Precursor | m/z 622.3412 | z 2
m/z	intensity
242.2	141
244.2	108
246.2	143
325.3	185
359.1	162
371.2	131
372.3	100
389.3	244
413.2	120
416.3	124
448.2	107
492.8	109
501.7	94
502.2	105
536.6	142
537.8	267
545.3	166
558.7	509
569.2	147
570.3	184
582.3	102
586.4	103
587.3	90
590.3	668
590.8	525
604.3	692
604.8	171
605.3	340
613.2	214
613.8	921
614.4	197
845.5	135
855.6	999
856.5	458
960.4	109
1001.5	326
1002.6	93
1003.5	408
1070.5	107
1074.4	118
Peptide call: KIM[+15.9949]PGGVSSPVR
Conf.: probable, 90%
Precursor error: -6.1 ppm; Intensity explained: 32%; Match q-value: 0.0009; Source protein: glutamate-1-semialdehyde 2,1-aminomutase (AB1Y20_012004, A0AB34IPD1); Protein positions: 48-59; Residues the ladder does not order: P4-V7, S8-R12
Peak annotations: y(9) (855.6), y(11)^2 (558.7), y(9)+i (856.5), b(3) (389.3), precursor-18^2 (613.2), y(5) (545.3), b(2) (242.2), a(9) (845.5), y(3) or b(3)-18 (371.2), y(10)^2 (502.2), b(6)-18 (582.3)

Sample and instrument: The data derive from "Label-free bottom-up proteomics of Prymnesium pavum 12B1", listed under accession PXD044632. Sample origin: Prymnesium parvum. Recorded for this sample: strain: 12B1; material: lyophilized cell pellet; extract: tryptic peptides (urea/SDS lysate). Proteolytic enzyme: trypsin. The spectra come from Orbitrap Fusion, and fragmentation was by CID. Fragment tolerance: 0.5 m/z.